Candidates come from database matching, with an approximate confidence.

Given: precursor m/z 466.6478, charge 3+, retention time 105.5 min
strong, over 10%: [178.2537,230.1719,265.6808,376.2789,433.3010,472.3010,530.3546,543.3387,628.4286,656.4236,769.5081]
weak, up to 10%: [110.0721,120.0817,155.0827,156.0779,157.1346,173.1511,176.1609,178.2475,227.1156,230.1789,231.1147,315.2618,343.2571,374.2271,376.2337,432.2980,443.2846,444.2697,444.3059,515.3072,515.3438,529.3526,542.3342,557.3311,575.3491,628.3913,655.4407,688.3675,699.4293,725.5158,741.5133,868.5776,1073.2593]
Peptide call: [+229.1629]-LEALLVPGK[+229.1629] [firm]
Formula: C60[13C]8H118N12[15N]2O16; Error: +11.2 ppm; Explained intensity: 90%; Protein match: ATP-dependent protease ATPase subunit HslU (hslU, B8FRG8); Position in protein: 131-139; Species: Desulfitobacterium hafniense
Explained peaks: y(1)+ +K[+229.1629] 376.2789, y(2)+ +G 433.3010, y(3)+ +P 530.3546, y(3)++ 265.6808, b(1)+ +[+229.1629]-L 343.2571, b(2)+ +E 472.3010, b(3)+ +A 543.3387, b(4)+ +L 656.4236, b(5)+ +L 769.5081, b(6)+ +V 868.5776, a(1)+ 315.2618, a(2)+ 444.3059, a(3)+ 515.3438, a(4)+ 628.4286, a(5)+ 741.5133, int. PG 155.0827, cleaved tag 230.1719

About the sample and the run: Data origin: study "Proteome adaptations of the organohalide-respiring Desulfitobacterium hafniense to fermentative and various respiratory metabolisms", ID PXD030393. Derived from Desulfitobacterium hafniense DCB-2. Sample conditions: strain: DCB-2; material: cells; extract: OFF-Gel peptide fraction; fraction: 05. Protease used: trypsin. The instrument was Orbitrap Fusion Lumos, and the fragmentation method was HCD.